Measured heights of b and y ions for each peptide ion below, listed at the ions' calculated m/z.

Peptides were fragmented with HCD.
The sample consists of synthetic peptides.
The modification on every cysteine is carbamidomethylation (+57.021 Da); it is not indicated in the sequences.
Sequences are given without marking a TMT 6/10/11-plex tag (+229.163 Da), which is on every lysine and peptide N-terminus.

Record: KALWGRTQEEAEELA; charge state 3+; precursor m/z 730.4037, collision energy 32
(203.139,35) "y2"
(294.218,8) "b1²⁺"
(329.736,8) "b2²⁺"
(332.182,2) "y3"
(386.278,15) "b3²⁺"
(479.318,6) "b4²⁺"
(585.879,6) "b6²⁺"
(587.428,6) "b1"
(636.403,2) "b7²⁺"
(658.465,2) "b2"
(700.432,4) "b8²⁺"
(764.954,10) "b9²⁺"
(771.549,2) "b3"
(829.475,27) "b10²⁺"
(864.994,25) "b11²⁺"
(929.515,73) "b12²⁺"
(994.036,100) "b13²⁺"

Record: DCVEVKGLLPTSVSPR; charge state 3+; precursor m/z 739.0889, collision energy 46
(175.119,52) "y1"
(272.172,53) "y2"
(345.197,100) "b1"
(359.204,19) "y3"
(458.272,11) "y4"
(505.228,81) "b2"
(545.304,15) "y5"
(595.336,25) "b6²⁺"
(604.296,41) "b3"
(623.847,66) "b7²⁺"
(646.352,7) "y6"
(680.389,48) "b8²⁺"
(692.430,2) "y11²⁺"
(733.339,88) "b4"
(736.931,20) "b9²⁺"
(741.964,2) "y12²⁺"
(743.405,39) "y7"
(785.457,1) "b10²⁺"
(832.407,25) "b5"
(835.981,1) "b11²⁺"
(856.489,10) "y8"
(969.573,5) "y9"
(1026.594,16) "y10"
(1189.665,2) "b6"
(1246.687,3) "b7"
(1359.771,2) "b8"
(1383.852,2) "y11"

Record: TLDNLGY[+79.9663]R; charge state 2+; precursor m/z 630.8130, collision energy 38
(175.119,61) "y1"
(331.218,44) "b1"
(418.149,5) "y2"
(444.302,18) "b2"
(475.170,16) "y3"
(559.329,100) "b3"
(588.254,16) "y4"
(673.372,53) "b4"
(702.297,83) "y5"
(786.456,18) "b5"
(817.324,15) "y6"
(843.477,26) "b6"
(930.408,17) "y7"

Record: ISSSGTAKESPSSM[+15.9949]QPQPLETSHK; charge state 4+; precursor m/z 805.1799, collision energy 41
(257.171,20) "y2²⁺"
(300.687,8) "y3²⁺"
(343.254,24) "b1"
(351.211,6) "y4²⁺"
(376.276,78) "y1"
(415.732,5) "y5²⁺"
(430.286,7) "b2"
(472.274,6) "y6²⁺"
(513.335,53) "y2"
(517.318,4) "b3"
(520.801,37) "y7²⁺"
(595.861,40) "b8²⁺"
(600.367,46) "y3"
(604.350,5) "b4"
(660.382,63) "b9²⁺"
(661.372,21) "b5"
(701.414,47) "y4"
(703.898,100) "b10²⁺"
(762.419,12) "b6"
(795.941,45) "b12²⁺"
(830.457,60) "y5"
(833.457,8) "b7"
(839.457,58) "b13²⁺"
(912.974,15) "b14²⁺"
(943.541,11) "y6"
(977.004,15) "b15²⁺"
(1040.594,56) "y7"
(1265.705,8) "y9"
(1406.789,4) "b10"

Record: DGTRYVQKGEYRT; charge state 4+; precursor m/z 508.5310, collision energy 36
(120.066,3) "y1"
(330.187,21) "b4²⁺"
(345.197,24) "b1"
(402.219,3) "b2"
(439.230,28) "y3"
(469.610,7) "b8³⁺"
(488.617,10) "b9³⁺"
(491.780,14) "y6²⁺"
(503.266,7) "b3"
(531.631,100) "b10³⁺"
(555.809,28) "y7²⁺"
(562.976,38) "y12³⁺"
(585.986,17) "b11³⁺"
(605.343,14) "y8²⁺"
(686.875,14) "y9²⁺"